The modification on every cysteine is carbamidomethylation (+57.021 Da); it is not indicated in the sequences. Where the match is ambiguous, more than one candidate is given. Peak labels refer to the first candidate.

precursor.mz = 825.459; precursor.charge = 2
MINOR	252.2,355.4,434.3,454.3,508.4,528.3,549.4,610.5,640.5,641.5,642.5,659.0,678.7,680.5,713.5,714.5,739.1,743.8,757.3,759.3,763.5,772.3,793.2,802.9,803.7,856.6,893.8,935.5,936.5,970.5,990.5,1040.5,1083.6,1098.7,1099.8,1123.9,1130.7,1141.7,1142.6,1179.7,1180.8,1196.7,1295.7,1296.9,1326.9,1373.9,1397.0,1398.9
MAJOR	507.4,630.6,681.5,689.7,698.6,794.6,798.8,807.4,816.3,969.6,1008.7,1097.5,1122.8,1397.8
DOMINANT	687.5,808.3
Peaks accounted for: 355.4 is y3 | 454.3 is y4 | 610.5 is y6 | 681.5 is y7 | 794.6 is y8 | 893.8 is y9 | 1008.7 is y10 | 1122.8 is y11 | 630.6 is y12(2+) | 659.0 is y13(2+) | 1373.9 is y14 | 687.5 is y14(2+) | 528.3 is b5 | 757.3 is b7 | 856.6 is b8 | 969.6 is b9 | 1040.5 is b10 | 1097.5 is b11 | 549.4 is b11(2+) | 1196.7 is b12 | 1295.7 is b13 | 816.3 is parent-H2O(2+) | 970.5 is b9+i | 1098.7 is b11+i | 1123.9 is y11+i | 1296.9 is b13+i
Best hit: YIGGHNDVLAGVVTVK[Label:13C(6)15N(2)] (confidence 0.99)
Matched intensity: 46% | Cleavages seen: 12 of 15 | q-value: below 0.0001 | Protein match: homocysteine desulfhydrase (NWMN_0351, A0A0H3KEB2) | Organism: Staphylococcus aureus | Precursor neutral mass: 1648.903 Da

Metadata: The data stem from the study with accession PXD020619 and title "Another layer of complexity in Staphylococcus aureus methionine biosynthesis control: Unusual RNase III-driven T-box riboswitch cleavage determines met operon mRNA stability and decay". In terms of species, the sample is from Staphylococcus aureus subsp. aureus str. Newman. The peptides result from digestion with trypsin. Fragmentation technique: CID. Fragments were measured at unit resolution, so match them within 0.5 m/z.